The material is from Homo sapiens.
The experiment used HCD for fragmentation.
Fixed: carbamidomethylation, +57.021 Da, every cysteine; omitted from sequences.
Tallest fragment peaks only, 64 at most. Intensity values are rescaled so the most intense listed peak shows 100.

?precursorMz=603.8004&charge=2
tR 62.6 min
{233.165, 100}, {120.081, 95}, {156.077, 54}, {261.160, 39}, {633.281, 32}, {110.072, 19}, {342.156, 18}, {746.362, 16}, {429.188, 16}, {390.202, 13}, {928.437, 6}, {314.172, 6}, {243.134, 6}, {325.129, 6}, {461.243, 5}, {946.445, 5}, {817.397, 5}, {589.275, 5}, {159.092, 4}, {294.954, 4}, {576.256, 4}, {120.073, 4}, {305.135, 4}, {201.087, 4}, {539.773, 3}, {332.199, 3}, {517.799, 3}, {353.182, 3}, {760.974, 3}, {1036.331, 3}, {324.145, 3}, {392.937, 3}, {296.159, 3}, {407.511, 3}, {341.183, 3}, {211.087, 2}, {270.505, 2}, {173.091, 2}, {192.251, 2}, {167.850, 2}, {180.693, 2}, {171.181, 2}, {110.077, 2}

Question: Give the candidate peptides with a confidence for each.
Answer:
* FLEALGFSWH: 99%

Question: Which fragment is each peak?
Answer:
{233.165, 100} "a2", {120.081, 95} "F immonium", {156.077, 54} "y1", {261.160, 39} "b2", {633.281, 32} "y5", {110.072, 19} "H immonium", {342.156, 18} "y2", {746.362, 16} "y6", {429.188, 16} "y3", {390.202, 13} "b3", {928.437, 6} "y8-H2O", {314.172, 6} "internal LEA", {243.134, 6} "internal LE", {325.129, 6} "?", {461.243, 5} "b4", {946.445, 5} "y8", {817.397, 5} "y7", {589.275, 5} "?", {159.092, 4} "W immonium", {294.954, 4} "?", {576.256, 4} "y4", {120.073, 4} "?", {305.135, 4} "?", {201.087, 4} "internal EA", {539.773, 3} "?", {332.199, 3} "?", {517.799, 3} "?", {353.182, 3} "?", {760.974, 3} "?", {1036.331, 3} "?", {324.145, 3} "y2-H2O", {392.937, 3} "?", {296.159, 3} "internal LEA-H2O", {407.511, 3} "?", {341.183, 3} "?", {211.087, 2} "?", {270.505, 2} "?", {173.091, 2} "internal EA-CO", {192.251, 2} "?", {167.850, 2} "?", {180.693, 2} "?", {171.181, 2} "?", {110.077, 2} "?"

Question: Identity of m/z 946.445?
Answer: m/z: 946.445 | Ion: y8 | Description: the last 8 residues (EALGFSWH), charge 1+

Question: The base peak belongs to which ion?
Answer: Identity of m/z 233.165: a2 - the first 2 residues (FL), charge 1+, minus CO.

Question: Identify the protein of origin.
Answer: PDZ and LIM domain protein 7 (PDLIM7, Q9NR12), residues 413 to 422.